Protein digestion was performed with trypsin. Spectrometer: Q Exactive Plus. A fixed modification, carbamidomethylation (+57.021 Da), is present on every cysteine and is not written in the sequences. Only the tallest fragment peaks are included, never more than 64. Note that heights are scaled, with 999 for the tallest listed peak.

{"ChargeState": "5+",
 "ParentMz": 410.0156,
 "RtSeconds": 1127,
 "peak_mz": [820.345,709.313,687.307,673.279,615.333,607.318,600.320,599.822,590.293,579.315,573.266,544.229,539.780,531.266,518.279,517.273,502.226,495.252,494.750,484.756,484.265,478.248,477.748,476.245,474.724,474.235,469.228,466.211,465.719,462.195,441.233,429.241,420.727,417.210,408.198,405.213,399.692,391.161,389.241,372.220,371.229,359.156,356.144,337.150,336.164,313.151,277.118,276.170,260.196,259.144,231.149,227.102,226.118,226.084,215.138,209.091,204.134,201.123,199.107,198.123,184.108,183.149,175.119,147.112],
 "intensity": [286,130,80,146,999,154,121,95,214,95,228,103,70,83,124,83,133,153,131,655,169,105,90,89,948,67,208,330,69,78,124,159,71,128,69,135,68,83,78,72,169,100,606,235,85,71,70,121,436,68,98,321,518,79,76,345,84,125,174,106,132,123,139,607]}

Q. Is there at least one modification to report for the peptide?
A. No reportable modification.

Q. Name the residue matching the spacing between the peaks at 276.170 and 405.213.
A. They sit 129.043 apart, and that matches glutamate (E) (residue mass 129.043).

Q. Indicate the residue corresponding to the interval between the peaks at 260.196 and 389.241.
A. A residue mass of 129.043, that of glutamate (E), matches the observed gap of 129.045.

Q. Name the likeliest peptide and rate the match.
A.
1. KFENAKDDLQNKPEEIK | 0.99

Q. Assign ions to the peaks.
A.
ion	m/z
y1	147.112
internal PE-CO	199.107
internal PE-H2O	209.091
internal PE	227.102
b2-NH3	259.144
y2	260.196
b2	276.170
internal FE	277.118
internal PEE	356.144
internal KDD	359.156
y3-H2O	371.229
y6(2+)	372.220
y3	389.241
internal FEN	391.161
b3	405.213
b7(2+)	417.210
y7-NH3(2+)	420.727
y7(2+)	429.241
internal FENA	462.195
b8-H2O(2+)	465.719
b8-NH3(2+)	466.211
internal PEEI	469.228
b8(2+)	474.724
y8-H2O(2+)	484.265
y8-NH3(2+)	484.756
b4-NH3	502.226
y4	518.279
b9(2+)	531.266
b5-NH3	573.266
b5	590.293
y10(2+)	607.318
y5	615.333

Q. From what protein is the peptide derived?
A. Elongation factor Ts, chloroplastic (tsf, Q9TK50), residues 127 to 143.

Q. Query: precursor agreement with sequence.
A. A theoretical m/z of 410.0159 puts the error at -0.6 ppm.

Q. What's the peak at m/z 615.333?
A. The peak at m/z 615.333 comes from y5, that is, the last 5 residues (PEEIK), charge 1+.

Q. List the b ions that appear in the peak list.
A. b2, b3, b5, b7, b8 and b9.